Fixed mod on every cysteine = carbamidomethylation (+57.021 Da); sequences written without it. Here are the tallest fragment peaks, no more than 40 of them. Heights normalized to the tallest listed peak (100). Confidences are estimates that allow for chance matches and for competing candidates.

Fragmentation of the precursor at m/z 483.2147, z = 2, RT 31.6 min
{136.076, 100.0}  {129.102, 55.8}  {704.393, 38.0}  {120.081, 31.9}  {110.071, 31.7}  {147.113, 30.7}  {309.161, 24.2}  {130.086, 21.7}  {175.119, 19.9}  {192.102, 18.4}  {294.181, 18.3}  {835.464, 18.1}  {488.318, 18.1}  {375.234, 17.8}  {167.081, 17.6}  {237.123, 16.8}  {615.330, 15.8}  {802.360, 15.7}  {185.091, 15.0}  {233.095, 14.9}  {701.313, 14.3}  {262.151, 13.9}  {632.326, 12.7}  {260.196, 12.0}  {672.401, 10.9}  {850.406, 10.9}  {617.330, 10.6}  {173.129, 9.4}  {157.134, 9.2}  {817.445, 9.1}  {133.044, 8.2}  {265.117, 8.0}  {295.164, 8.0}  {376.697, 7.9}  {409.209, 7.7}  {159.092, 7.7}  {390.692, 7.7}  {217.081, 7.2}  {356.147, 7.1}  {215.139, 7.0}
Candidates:
#1 YTYEDFK 99%
Molecular formula: C46H60N8O15 | Theoretical neutral mass: 964.4178 Da | Intensity explained: 44%
Labelled peaks:
- y(1), 147.113
- y(2), 294.181
- y(3), 409.209
- y(5), 701.313
- y(6), 802.360
- b(2), 265.117
- y(1)-H2O, 129.102
- y(1)-NH3, 130.086
- a(2), 237.123
- immonium F, 120.081
- immonium Y, 136.076

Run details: Organisms in this study: Homo sapiens and Mus musculus. Conditions of this sample: strain: C57BL/6; material: cerebellum; genotype: Sacs knockout; extract: whole tissue lysate (8 M urea); method: Orbitrap Exploris 480. The proteins had been digested by trypsin. Ions fragmented via HCD.